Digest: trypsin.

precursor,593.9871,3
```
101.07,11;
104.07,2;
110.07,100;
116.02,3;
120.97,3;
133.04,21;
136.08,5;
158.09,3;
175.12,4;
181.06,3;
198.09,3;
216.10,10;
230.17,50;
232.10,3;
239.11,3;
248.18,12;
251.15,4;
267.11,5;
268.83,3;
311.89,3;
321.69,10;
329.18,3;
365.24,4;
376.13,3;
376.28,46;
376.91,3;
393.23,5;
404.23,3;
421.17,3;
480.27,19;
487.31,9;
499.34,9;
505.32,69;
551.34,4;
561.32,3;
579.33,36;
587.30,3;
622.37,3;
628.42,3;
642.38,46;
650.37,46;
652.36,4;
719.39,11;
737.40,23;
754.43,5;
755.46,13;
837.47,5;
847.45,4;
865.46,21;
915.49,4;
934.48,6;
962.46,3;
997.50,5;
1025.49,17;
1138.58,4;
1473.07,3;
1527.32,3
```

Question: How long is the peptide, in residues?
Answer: Its length is 11 residues.

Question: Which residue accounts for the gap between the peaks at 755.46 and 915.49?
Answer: The observed gap, 160.03, agrees with the residue mass of cysteine (C) with carbamidomethylation, 160.03.

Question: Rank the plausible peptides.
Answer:
  (tmt)-YSVASQC(cam)LHEK(tmt) [99%]

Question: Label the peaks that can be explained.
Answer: 101.07 imm(Q), 110.07 imm(H), 133.04 imm(C(cam)), 136.08 imm(Y), 198.09 internal SQ-H2O, 216.10 internal SQ, 230.17 whole tag, 239.11 internal HE-CO, 251.15 internal LH, 267.11 internal HE, 321.69 y3 2+, 365.24 a1, 376.13 internal SQC(cam), 376.28 y1, 393.23 b1, 480.27 b2, 487.31 y2-H2O, 505.32 y2, 551.34 a3, 579.33 b3, 622.37 a4, 642.38 y3, 650.37 b4, 719.39 b5-H2O, 737.40 b5, 755.46 y4, 837.47 a6, 847.45 b6-H2O, 865.46 b6, 915.49 y5, 997.50 a7, 1025.49 b7, 1138.58 b8